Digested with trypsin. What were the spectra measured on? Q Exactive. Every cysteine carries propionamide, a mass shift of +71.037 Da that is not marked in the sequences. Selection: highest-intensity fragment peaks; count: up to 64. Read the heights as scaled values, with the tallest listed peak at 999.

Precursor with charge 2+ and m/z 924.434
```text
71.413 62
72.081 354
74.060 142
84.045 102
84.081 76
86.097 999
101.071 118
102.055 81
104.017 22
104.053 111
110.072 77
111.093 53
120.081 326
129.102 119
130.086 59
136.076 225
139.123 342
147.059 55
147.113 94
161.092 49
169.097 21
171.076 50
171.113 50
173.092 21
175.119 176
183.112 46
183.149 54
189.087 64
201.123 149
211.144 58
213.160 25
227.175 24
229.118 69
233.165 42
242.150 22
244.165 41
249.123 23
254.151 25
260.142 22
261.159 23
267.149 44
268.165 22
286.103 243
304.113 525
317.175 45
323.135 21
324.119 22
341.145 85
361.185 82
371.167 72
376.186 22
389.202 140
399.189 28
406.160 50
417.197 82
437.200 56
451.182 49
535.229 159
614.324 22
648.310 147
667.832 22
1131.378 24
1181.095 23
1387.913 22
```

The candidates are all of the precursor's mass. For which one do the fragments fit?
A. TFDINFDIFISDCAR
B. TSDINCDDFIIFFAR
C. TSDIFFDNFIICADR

C fits best. Looking at matched b and y ions, we get 3 for A, 4 for B and 7 for C.

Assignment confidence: 99%
Fragment ions: 86.097 = L/I immonium, 304.113 = b3, 120.081 = F immonium, 286.103 = b3-H2O, 175.119 = y1, 535.229 = y4, 201.123 = int(DI-CO), 648.310 = y5, 74.060 = a1, 389.202 = a4, 417.197 = b4, 361.185 = y3, 229.118 = int(DI), 189.087 = b2, 171.076 = b2-H2O, 161.092 = a2, 233.165 = int(IF-CO), 399.189 = b4-H2O, 227.175 = int(II), 261.159 = int(IF), 376.186 = int(DIF)